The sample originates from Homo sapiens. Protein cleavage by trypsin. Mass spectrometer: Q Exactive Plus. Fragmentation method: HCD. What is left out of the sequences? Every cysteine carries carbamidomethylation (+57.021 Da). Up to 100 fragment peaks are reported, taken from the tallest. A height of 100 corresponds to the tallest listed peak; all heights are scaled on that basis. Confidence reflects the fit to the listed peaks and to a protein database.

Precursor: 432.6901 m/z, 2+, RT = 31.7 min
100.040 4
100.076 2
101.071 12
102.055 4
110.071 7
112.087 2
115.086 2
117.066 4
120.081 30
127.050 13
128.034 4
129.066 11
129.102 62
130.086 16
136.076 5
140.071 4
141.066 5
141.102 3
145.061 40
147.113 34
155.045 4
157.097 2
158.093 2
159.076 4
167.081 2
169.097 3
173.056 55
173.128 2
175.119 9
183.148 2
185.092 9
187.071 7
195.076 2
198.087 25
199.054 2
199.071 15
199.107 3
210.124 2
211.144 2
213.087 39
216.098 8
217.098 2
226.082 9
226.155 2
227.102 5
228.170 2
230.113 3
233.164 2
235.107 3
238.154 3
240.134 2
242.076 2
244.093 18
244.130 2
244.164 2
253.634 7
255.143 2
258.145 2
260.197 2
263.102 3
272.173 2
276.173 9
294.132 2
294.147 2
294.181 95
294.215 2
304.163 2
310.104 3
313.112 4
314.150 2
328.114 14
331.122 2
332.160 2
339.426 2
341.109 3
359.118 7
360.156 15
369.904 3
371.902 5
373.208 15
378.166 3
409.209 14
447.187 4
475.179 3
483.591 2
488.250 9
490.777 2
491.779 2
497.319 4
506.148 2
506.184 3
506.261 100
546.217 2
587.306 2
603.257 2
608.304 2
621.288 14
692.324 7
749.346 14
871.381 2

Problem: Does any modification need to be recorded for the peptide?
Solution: Yes - deamidation on N1.

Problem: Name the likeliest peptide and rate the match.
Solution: N[Deamidated]GADPDFK 99%

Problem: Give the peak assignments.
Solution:
147.113: y(1) +K
294.181: y(2) +F
409.209: y(3) +D
506.261: y(4) +P
253.634: y(4)++
621.288: y(5) +D
692.324: y(6) +A
749.346: y(7) +G
173.056: b(2) +N[Deamidated]G
244.093: b(3) +A
359.118: b(4) +D
129.102: y(1)-H2O
130.086: y(1)-NH3
276.173: y(2)-H2O
488.250: y(4)-H2O
155.045: b(2)-H2O
226.082: b(3)-H2O
341.109: b(4)-H2O
145.061: a(2)
216.098: a(3)
331.122: a(4)
101.071: internal GA-CO
129.066: internal GA
159.076: internal AD-CO
185.092: internal DP-CO
187.071: internal AD
213.087: internal DP
235.107: internal DF-CO
263.102: internal DF
328.114: internal DPD
360.156: internal PDF
475.179: internal DPDF
120.081: imm(F)

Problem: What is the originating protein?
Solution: Protein diaphanous homolog 1 (DIAPH1, O60610), residues 446 to 453.